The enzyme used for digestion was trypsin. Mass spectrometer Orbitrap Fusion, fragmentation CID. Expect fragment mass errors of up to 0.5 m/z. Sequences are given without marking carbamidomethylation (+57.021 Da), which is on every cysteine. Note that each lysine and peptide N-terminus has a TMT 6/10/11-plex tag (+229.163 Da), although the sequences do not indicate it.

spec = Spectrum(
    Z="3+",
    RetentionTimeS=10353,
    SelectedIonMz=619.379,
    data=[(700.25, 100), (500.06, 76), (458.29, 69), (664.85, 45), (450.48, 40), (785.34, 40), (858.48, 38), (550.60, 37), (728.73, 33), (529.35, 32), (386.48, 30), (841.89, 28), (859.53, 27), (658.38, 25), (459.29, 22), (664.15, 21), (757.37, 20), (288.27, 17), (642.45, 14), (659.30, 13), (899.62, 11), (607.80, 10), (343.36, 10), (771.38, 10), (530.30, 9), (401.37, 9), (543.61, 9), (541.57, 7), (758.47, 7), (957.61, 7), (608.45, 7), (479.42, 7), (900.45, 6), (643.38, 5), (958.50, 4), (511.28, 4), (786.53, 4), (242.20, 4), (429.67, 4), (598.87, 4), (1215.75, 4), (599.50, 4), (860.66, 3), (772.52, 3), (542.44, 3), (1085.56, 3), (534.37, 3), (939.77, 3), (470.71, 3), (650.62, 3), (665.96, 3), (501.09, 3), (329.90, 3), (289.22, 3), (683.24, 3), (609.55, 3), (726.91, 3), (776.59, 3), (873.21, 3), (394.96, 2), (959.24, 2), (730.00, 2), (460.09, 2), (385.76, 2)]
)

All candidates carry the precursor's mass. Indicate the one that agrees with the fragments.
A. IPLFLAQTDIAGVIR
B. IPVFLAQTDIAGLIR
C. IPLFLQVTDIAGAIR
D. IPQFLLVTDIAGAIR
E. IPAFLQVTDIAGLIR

Option E: IPAFLQVTDIAGLIR.

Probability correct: 0.99
Explained peaks: {"y2+": 288.27, "b1+": 343.36, "b5++": 386.48, "y3+": 401.37, "y8++": 429.67, "b6++": 450.48, "y4+": 458.29, "y4+ iso1": 459.29, "y9++": 479.42, "b7++": 500.06, "y5+": 529.35, "y5+ iso1": 530.30, "y10++": 543.61, "b8++": 550.60, "b9-H2O++": 598.87, "b9++": 607.80, "y6+": 642.45, "y6+ iso1": 643.38, "b4+": 658.38, "b4+ iso1": 659.30, "b10++": 664.85, "b11++": 700.25, "b12++": 728.73, "y7+ or y14++": 757.37, "b5+": 771.38, "b5+ iso1": 772.52, "b13++": 785.34, "b14++": 841.89, "y8+": 858.48, "y8+ iso1": 859.53, "b6+": 899.62, "b6+ iso1": 900.45, "y9+": 957.61, "y9+ iso1": 958.50, "y10+": 1085.56}